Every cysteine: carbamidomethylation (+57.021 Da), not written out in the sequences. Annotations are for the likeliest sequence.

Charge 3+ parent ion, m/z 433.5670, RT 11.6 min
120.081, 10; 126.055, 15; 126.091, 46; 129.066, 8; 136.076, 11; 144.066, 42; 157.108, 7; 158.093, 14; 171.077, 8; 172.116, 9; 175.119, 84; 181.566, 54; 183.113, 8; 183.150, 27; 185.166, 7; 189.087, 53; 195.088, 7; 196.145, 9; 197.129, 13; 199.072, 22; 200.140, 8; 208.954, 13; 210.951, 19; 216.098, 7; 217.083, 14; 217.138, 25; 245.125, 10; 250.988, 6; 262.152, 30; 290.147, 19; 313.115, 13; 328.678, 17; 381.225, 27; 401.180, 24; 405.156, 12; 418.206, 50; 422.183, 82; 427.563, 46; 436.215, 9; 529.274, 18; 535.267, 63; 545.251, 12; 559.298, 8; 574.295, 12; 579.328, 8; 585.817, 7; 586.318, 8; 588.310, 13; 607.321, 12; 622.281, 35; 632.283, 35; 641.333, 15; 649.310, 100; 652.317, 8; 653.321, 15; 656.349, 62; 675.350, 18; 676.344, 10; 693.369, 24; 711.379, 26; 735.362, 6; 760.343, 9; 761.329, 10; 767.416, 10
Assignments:
imm(K(ac)-NH3)	126.09
y1-H2O	157.11
y1-NH3	158.09
y1	175.12
y2	290.15
b3-NH3	381.23
y3-NH3	401.18
y3	418.21
prec-H2O+++	427.56
y8++	529.27
y9++	585.82
y9++ 13C	586.32
y4	588.31
b5-NH3	607.32
y5	675.35
b6-H2O	693.37
b6	711.38
Interpretation: QIRPESK(+42.01)QDR - very strong
Mods: acetylation on K7
Chemical formula: C53H91N19O19
Theoretical neutral mass: 1297.6739 Da
Mass error: +4.1 ppm
Intensity explained: 31%
Bond coverage: 7 of 9
Protein: Protein transport protein SEC61 (SEC61, P32915)
Residues: 102-111
Neutral mass: 1297.679 Da
Specificity: one end was not made by the enzyme

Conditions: The biological material was derived from Saccharomyces cerevisiae. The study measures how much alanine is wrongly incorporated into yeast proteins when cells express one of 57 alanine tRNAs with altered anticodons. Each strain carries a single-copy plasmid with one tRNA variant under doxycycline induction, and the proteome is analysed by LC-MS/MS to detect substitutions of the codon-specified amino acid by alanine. Conditions of this sample: material: cells; medium: medium lacking leucine and uracil. Proteolytic enzyme: trypsin. Peptides were fragmented with HCD and the spectra were recorded on Orbitrap Eclipse.